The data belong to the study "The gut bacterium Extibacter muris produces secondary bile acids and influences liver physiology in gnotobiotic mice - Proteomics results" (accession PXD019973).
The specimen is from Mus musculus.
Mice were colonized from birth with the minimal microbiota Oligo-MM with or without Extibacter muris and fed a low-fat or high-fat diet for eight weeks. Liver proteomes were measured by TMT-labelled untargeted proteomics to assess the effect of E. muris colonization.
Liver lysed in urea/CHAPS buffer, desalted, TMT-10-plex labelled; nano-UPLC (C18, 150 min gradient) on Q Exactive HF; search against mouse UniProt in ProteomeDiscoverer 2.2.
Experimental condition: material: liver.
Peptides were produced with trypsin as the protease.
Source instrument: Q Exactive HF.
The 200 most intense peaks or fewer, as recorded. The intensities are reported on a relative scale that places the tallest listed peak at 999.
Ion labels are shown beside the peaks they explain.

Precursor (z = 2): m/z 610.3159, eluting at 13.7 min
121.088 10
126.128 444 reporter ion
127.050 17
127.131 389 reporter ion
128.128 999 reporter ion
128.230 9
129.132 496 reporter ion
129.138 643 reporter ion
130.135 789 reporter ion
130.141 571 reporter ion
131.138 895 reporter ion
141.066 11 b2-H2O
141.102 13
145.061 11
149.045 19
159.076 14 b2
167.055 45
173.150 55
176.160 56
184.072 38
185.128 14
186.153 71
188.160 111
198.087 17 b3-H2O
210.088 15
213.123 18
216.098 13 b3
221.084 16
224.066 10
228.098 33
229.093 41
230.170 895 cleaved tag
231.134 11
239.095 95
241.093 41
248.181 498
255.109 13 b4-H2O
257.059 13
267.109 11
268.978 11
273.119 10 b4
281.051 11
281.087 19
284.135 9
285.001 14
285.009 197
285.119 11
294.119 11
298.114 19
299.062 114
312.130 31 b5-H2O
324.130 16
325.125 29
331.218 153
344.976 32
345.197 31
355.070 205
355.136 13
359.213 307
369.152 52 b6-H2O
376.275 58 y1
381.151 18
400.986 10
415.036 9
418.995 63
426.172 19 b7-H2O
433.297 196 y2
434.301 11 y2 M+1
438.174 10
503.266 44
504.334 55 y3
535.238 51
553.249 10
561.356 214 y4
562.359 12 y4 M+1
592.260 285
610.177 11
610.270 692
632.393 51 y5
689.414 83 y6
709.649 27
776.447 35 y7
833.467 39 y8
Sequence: TGGGGGGSGAGAGK(tmt)
Confidence in the match: 99%
Alternatives: none found
Modified residues: a TMT 6/10/11-plex tag on K14 | Mass error: +1.4 ppm | Intensity explained: 66% | Protein's organism: Mus musculus | Measured neutral mass: 1218.617 Da | Order not shown by the fragments: T1-G2